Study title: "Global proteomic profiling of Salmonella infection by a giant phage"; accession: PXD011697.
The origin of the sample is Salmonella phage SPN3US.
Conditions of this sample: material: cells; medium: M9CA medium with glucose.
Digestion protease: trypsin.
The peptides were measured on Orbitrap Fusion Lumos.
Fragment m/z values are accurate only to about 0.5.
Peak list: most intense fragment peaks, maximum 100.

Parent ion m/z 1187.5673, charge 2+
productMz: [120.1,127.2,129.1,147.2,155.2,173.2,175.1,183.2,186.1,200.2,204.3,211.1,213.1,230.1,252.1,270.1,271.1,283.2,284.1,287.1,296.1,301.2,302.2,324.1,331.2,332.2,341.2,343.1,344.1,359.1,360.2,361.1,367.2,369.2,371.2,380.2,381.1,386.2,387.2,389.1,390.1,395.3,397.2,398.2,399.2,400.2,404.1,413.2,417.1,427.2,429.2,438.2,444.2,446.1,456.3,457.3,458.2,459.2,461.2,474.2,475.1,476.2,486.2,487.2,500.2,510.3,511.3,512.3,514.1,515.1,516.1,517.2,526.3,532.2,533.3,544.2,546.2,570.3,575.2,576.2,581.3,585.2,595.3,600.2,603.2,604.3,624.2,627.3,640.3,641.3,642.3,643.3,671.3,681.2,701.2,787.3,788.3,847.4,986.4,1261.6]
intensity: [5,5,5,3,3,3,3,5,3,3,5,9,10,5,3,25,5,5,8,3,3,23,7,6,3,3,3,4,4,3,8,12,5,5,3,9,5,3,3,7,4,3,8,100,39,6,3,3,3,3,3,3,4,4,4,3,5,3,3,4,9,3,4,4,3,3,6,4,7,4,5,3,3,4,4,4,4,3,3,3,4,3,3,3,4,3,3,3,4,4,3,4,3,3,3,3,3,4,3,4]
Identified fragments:
  147.2 y1 +K
  301.2 y3 +PG
  398.2 y4 +P
  511.3 y5 +I
  155.2 b2 +GP
  270.1 b3 +D
  417.1 b4 +F
  532.2 b5 +D
  603.2 b6 +A
  129.1 y1-18
  186.1 y2-18
  283.2 y3-18
  284.1 y3-17
  380.2 y4-18
  252.1 b3-18
  514.1 b5-18
  585.2 b6-18
  389.1 a4
  575.2 a6
  120.1 Imm-F
Sequences that fit:
1. GPDFDAPILMNAFAQC[+57.0215]DIPPGK - 0.90
Mods: carbamidomethylation on C16; Elemental formula: C106H160N26O32S2; Explained intensity: 39%; Bonds covered: 9 of 21; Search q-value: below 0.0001; Taxon: Salmonella phage; Precursor neutral mass: 2373.120 Da